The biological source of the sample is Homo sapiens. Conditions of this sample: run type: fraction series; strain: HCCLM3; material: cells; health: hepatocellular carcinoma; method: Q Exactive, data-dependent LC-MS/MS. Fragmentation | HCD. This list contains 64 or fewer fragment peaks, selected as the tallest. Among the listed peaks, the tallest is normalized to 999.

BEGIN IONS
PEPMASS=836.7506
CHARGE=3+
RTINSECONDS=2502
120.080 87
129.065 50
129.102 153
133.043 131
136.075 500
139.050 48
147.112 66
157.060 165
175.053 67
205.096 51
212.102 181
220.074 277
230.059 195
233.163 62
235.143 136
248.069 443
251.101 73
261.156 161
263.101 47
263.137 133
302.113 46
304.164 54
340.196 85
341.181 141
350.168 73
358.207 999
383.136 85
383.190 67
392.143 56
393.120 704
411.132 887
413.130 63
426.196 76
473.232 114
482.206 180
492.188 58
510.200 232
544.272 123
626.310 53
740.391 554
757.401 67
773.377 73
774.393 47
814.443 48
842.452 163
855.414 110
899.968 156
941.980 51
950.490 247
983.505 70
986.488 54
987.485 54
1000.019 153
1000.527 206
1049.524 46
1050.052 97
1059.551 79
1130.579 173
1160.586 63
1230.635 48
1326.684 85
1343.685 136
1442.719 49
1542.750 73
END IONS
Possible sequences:
#1 C[Carbamidomethyl]SYVVTN[Deamidated]GLGINVFKDPVADPNK (confidence 0.99)
Modifications: carbamidomethylation on C1 and deamidation on N7; Elemental formula: C111H174N28O36S; Theoretical neutral mass: 2507.2366 Da; Precursor error: -2.7 ppm; Share of listed intensity explained: 84%; Bonds covered: 17 of 22; Source protein: Nicotinamide phosphoribosyltransferase (NAMPT, P43490); Protein positions: 401-423; Taxon: Homo sapiens; Observed mass: 2507.230 Da
Labelled peaks:
m/z 120.080: imm. F
m/z 129.102: y1-H2O+
m/z 133.043: a1+
m/z 136.075: imm. Y
m/z 147.112: y1+
m/z 212.102: internal PN
m/z 220.074: a2+
m/z 230.059: b2-H2O+
m/z 235.143: internal YV-CO
m/z 248.069: b2+
m/z 251.101: internal SY
m/z 261.156: y2+
m/z 263.137: internal YV
m/z 340.196: y3-H2O+
m/z 341.181: y3-NH3+
m/z 350.168: internal SYV
m/z 358.207: y3+
m/z 383.136: a3+
m/z 383.190: internal DPVA
m/z 393.120: b3-H2O+
m/z 411.132: b3+
m/z 473.232: y4+
m/z 482.206: a4+
m/z 492.188: b4-H2O+
m/z 510.200: b4+
m/z 544.272: y5+
m/z 626.310: y6-NH3+
m/z 740.391: y7+
m/z 757.401: y14++
m/z 842.452: y16++
m/z 855.414: y8+
m/z 899.968: y17++
m/z 941.980: y18-NH3++
m/z 950.490: y18++
m/z 983.505: y9+
m/z 1000.019: y19++
m/z 1000.527: y19++ M+1
m/z 1130.579: y10+
m/z 1343.685: y12+